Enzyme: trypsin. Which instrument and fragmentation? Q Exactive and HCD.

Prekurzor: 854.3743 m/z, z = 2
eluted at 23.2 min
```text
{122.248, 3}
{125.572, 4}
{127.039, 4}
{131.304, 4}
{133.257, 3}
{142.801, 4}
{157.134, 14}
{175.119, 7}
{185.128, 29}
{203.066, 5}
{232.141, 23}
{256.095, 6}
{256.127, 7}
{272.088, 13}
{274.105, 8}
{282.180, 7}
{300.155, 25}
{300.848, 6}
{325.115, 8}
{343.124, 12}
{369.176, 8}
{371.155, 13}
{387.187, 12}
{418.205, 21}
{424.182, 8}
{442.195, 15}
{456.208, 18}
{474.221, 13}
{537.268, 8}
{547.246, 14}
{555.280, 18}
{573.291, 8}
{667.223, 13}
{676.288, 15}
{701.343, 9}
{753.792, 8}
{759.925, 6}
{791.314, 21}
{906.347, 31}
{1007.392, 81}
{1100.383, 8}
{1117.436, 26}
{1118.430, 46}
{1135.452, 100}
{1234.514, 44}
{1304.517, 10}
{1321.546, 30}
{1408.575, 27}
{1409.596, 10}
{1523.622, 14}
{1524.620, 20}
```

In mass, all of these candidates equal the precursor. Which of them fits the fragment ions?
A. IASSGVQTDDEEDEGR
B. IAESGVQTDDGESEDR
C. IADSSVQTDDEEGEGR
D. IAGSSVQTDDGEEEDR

Candidate C.

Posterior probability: 99%
Fragment assignments: 157.134 (a2); 175.119 (y1); 185.128 (b2); 203.066 (DS internal); 232.141 (y2); 256.095 (ADS-H2O internal); 274.105 (ADS internal); 300.155 (b3); 369.176 (b4-H2O); 387.187 (b4); 418.205 (y4); 456.208 (b5-H2O); 474.221 (b5); 547.246 (y5); 555.280 (b6-H2O); 573.291 (b6); 676.288 (y6); 701.343 (b7); 753.792 (y14-NH3(2+)); 791.314 (y7); 906.347 (y8); 1007.392 (y9); 1117.436 (y10-H2O); 1118.430 (y10-NH3); 1135.452 (y10); 1234.514 (y11); 1304.517 (y12-NH3); 1321.546 (y12); 1408.575 (y13); 1523.622 (y14); 1524.620 (y14 13C)